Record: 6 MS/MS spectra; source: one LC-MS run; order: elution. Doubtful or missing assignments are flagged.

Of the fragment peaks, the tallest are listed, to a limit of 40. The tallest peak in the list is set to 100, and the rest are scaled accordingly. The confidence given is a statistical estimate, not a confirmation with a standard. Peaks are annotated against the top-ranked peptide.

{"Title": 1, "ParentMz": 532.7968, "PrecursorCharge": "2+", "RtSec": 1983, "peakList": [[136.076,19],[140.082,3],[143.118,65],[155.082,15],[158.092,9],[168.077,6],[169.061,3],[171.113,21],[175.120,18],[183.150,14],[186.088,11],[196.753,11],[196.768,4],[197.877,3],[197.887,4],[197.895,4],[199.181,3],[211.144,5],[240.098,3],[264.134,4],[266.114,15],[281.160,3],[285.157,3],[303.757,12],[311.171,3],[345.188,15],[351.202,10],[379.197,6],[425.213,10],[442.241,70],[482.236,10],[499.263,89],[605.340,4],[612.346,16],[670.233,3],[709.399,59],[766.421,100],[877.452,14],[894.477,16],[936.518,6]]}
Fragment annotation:
ion	m/z
y(1)	175.120
y(3)	345.188
y(4)	442.241
y(5)	499.263
y(6)	612.346
y(7)	709.399
y(8)	766.421
y(9)	894.477
b(2)	171.113
y(1)-17	158.092
y(4)-17	425.213
y(5)-17	482.236
y(9)-17	877.452
b(3)-18	281.160
b(7)-18	605.340
a(2)	143.118
int. GP	155.082
int. PL-28	183.150
int. QG	186.088
int. PL	211.144
Sequence: GLQGPLGPP(+15.99)GR
Match confidence: likely, 75%
Other candidates: something unlisted - long shot, 25%

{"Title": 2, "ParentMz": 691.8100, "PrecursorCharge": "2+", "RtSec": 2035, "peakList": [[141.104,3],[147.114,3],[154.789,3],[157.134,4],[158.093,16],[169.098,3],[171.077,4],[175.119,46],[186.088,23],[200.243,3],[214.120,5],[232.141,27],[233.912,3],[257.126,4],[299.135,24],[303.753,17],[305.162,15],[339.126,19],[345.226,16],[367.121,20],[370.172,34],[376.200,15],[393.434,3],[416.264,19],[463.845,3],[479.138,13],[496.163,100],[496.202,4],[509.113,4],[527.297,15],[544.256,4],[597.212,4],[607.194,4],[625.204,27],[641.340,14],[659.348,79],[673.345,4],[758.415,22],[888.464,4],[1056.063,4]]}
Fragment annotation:
ion	m/z
y(1)	175.119
y(2)	232.141
y(3)	345.226
y(4)	416.264
y(7)	659.348
y(8)	758.415
b(2)	214.120
b(3)	367.121
b(4)	496.163
b(5)	625.204
y(1)-17	158.093
y(5)-18	527.297
y(7)-18	641.340
b(4)-17	479.138
b(5)-18	607.194
a(3)	339.126
a(5)	597.212
Sequence: VNEEEVGGEALGR, carrying an aluminium ion in place of three protons (+23.958 Da) at an undetermined site
Match confidence: very likely, 90%
Other candidates: n/a
Protein match: Hemoglobin subunit beta (HBB, P02062)

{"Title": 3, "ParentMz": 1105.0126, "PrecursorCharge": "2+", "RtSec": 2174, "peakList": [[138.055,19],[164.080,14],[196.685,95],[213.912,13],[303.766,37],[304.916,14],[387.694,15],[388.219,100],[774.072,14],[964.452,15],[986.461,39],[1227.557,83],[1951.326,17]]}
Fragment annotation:
ion	m/z
y(4)	388.219
y(10)	986.461
y(13)	1227.557
b(11)-18	964.452
Sequence: GEVGPP(+15.99)GPAGFP(+15.99)GAP(+15.99)GQNGEP(+15.99)GAK
Match confidence: long shot, 35%
Other candidates: something unlisted - likely, 65%

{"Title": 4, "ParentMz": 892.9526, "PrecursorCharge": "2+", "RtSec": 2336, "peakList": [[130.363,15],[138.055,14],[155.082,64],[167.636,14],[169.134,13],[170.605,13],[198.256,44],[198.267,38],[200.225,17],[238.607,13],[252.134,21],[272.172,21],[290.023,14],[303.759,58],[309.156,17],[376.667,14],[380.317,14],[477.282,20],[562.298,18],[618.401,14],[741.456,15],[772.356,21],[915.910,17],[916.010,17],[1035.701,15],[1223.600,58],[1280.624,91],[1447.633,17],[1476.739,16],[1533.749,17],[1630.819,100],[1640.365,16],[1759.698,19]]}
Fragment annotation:
ion	m/z
y(8)	772.356
y(13)	1223.600
y(14)	1280.624
y(16)	1476.739
y(18)	1630.819
b(2)	155.082
b(3)	252.134
b(4)	309.156
b(7)	562.298
Sequence: GPPGPVGPP(+15.99)GLAGPP(+15.99)GESGR
Match confidence: long shot, 35%
Other candidates: something unlisted - likely, 65%

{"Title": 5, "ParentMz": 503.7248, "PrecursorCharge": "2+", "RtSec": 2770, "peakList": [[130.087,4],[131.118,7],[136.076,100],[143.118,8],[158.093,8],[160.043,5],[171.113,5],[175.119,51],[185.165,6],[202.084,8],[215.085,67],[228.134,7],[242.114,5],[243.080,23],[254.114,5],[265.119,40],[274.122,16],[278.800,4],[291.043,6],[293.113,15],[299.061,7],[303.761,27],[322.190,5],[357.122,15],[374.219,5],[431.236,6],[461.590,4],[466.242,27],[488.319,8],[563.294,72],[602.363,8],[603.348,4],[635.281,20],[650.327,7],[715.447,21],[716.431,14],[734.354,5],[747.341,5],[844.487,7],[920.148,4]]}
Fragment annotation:
ion	m/z
y(1)	175.119
y(2)	322.190
y(4)	466.242
y(5)	563.294
y(6)	650.327
b(2)	243.080
b(3)	357.122
y(1)-17	158.093
y(7)-17	747.341
a(2)	215.085
int. NS	202.084
int. SPG	242.114
Sequence: C(+39.99)VNSPGSFR
Match confidence: likely, 75%
Other candidates: something unlisted - long shot, 25%

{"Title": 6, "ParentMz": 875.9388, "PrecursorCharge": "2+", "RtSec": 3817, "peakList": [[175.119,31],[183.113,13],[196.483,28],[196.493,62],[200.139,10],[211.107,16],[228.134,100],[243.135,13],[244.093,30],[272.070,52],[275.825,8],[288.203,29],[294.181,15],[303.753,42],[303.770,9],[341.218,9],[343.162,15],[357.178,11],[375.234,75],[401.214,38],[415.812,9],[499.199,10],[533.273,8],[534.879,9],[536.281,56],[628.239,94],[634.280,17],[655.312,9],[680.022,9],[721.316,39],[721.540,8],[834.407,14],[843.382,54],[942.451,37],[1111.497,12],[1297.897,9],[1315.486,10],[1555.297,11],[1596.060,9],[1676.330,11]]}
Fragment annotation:
ion	m/z
y(2)	294.181
y(6)	634.280
y(7)	721.316
y(8)	834.407
y(10)	1111.497
b(2)	228.134
b(3)	341.218
b(2)-17	211.107
a(2)	200.139
int. NLE	357.178
Sequence: LNLEAVNYLSAN(-17.03)GDFK
Match confidence: long shot, 35%
Other candidates: something unlisted - likely, 65%

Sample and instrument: The origin of the sample is Equus caballus. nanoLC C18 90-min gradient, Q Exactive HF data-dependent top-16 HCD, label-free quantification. Sample conditions: material: dental pulp of cheek tooth; extract: guanidine hydrochloride extract. Protein digestion was performed with trypsin. Instrument used: Q Exactive HF.